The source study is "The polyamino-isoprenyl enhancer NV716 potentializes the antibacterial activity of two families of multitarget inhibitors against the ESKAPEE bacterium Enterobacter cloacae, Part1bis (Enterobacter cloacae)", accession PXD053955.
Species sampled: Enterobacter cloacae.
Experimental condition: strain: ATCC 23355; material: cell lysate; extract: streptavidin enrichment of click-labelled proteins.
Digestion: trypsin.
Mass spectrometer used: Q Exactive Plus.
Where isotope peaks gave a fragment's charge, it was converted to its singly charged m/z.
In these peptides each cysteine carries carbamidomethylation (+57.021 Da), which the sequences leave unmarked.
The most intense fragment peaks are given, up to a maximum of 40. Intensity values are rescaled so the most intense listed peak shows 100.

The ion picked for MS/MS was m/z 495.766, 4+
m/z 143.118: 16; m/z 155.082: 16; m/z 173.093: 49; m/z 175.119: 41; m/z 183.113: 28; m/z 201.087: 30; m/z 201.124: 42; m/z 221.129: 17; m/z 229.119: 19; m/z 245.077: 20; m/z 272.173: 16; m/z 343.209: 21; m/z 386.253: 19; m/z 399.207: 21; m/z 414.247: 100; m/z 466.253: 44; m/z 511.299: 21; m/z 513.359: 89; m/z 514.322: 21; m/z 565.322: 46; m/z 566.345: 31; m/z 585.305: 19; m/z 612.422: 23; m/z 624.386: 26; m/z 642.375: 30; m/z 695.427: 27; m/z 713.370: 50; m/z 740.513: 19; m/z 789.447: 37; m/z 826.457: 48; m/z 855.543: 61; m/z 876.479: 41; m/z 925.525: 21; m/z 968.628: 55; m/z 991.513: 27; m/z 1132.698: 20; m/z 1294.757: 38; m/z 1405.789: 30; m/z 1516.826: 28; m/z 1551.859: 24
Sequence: AEEVEQYYIDKVPLKR
Match confidence: high, 99%
Mods: none
Calculated monoisotopic mass: 1979.0364 Da
Explained intensity: 37%
Bonds covered: 10 of 15
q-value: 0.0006
Observed mass: 1979.035 Da
Order not fixed by the main ion series: A1-E2, E3-V4, E5-Q6, P13-K15
Annotation: 173.093 [a2+], 175.119 [y1+], 201.087 [b2+], 513.359 [y4+], 566.345 [y9++], 612.422 [y5+], 740.513 [y6+], 855.543 [y7+], 968.628 [y8+], 1294.757 [y10+], 1405.789 [y11-NH3+], 1551.859 [y12+]